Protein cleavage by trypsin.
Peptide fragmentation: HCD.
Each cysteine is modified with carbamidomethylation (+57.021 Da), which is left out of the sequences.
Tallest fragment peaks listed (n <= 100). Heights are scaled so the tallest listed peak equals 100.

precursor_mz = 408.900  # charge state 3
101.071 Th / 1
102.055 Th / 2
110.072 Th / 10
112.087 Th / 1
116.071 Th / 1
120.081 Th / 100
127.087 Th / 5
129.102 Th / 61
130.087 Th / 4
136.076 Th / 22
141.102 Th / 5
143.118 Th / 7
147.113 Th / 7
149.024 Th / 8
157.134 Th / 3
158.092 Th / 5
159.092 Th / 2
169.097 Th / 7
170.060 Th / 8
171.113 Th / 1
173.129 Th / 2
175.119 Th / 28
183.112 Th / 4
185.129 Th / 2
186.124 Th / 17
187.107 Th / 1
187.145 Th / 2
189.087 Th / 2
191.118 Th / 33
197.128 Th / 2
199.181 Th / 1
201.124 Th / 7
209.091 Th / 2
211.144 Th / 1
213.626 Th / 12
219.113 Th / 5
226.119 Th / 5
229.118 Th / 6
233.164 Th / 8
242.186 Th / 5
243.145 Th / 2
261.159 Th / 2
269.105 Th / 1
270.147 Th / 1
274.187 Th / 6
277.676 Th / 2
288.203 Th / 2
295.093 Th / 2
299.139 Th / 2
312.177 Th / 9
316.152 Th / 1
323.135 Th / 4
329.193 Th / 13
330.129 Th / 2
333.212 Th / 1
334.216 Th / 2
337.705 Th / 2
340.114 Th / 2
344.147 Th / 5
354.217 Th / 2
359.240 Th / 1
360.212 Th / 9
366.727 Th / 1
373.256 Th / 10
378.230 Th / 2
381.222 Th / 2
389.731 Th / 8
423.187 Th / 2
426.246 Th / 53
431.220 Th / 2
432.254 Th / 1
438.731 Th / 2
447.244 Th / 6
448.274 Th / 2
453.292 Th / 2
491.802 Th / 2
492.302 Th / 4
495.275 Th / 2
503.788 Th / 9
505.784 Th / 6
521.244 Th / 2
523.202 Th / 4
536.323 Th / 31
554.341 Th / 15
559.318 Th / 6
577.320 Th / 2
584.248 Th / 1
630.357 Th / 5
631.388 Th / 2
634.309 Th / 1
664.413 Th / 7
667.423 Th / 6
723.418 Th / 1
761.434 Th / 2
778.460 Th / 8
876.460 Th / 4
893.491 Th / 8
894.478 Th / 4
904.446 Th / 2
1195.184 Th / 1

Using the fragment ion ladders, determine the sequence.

The precursor at m/z 408.900, charge 3+, has a neutral mass of 1223.678 Da.

From the C-terminus, the y series, with water plus one proton (19.018) as its origin:
y1 175.119: +156.101 = R
y2 274.187: +99.068 = V
y3 373.256: +99.069 = V
y4 536.323: +163.067 = Y
y5 664.413: +128.090 = K
y6 778.460: +114.047 = N
y7 893.491: +115.031 = D
Mass difference, last y ion to MH+: 331.19 = an unassigned stretch

Combined: <331.19>DNKYVVR. These steps give only the mass of each gap.

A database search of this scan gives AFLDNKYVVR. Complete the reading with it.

Gap 331.19 -> AFL (331.190)
Peptide mass: 1223.666 Da (calculated).

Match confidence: probable
Ions assigned:
120.08 → imm. F
191.12 → a2
536.32 → y4
175.12 → y1
136.08 → imm. Y
373.26 → y3
503.79 → y8(2+)
233.16 → FL-28 internal
389.73 → y6(2+)
893.49 → y7
778.46 → y6
664.41 → y5
201.12 → LD-28 internal
229.12 → LD internal
447.24 → y7(2+)
274.19 → y2
158.09 → y1-17
219.11 → b2
876.46 → y7-17
381.22 → y6-17(2+)
495.28 → y8-17(2+)
438.73 → y7-17(2+)
577.32 → y9(2+)
761.43 → y6-17
243.15 → NK internal
261.16 → FL internal
112.09 → imm. R-17